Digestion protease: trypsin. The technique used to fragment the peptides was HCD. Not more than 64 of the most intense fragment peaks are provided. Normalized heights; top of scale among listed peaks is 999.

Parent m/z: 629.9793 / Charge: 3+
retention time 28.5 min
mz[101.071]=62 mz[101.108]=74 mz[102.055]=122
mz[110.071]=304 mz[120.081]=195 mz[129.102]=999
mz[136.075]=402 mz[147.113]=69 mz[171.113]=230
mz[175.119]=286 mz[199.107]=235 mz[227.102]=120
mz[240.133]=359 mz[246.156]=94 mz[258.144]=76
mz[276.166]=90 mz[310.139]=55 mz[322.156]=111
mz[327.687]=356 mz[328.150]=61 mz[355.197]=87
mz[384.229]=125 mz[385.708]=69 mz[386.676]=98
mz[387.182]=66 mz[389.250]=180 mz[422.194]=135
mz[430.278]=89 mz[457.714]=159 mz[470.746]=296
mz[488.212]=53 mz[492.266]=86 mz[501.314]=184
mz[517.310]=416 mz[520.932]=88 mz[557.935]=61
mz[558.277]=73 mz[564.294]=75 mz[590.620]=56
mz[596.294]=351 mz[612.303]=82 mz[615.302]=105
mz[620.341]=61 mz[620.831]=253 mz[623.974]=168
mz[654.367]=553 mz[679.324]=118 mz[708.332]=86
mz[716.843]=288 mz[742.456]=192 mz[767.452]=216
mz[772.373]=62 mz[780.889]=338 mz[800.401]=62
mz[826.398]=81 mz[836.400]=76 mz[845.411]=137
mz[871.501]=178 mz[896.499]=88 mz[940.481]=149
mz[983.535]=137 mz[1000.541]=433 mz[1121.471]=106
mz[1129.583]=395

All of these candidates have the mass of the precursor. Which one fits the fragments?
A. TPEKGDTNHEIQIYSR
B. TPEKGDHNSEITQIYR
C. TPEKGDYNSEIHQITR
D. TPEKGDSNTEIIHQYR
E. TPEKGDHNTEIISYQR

C.

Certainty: 0.99
Peak assignments: imm Q (101.071), imm K (101.108), imm E (102.055), imm H (110.071), imm Y (136.075), a2 (171.113), y1 (175.119), b2 (199.107), int PE (227.102), int EK-H2O (240.133), int EK (258.144), y2 (276.166), b3-H2O (310.139), y5++ (327.687), b3 (328.150), int PEK (355.197), y6++ (384.229), y3 (389.250), y8++ (492.266), y4 (517.310), y13+++ (520.932), y15+++ (596.294), parent-H2O+++ (623.974), y5 (654.367), y11-H2O++ (679.324), y12-NH3++ (708.332), y12++ (716.843), y6 (767.452), y13-NH3++ (772.373), y13++ (780.889), y14-H2O++ (836.400), y14++ (845.411), y7 (896.499), b10 (1121.471)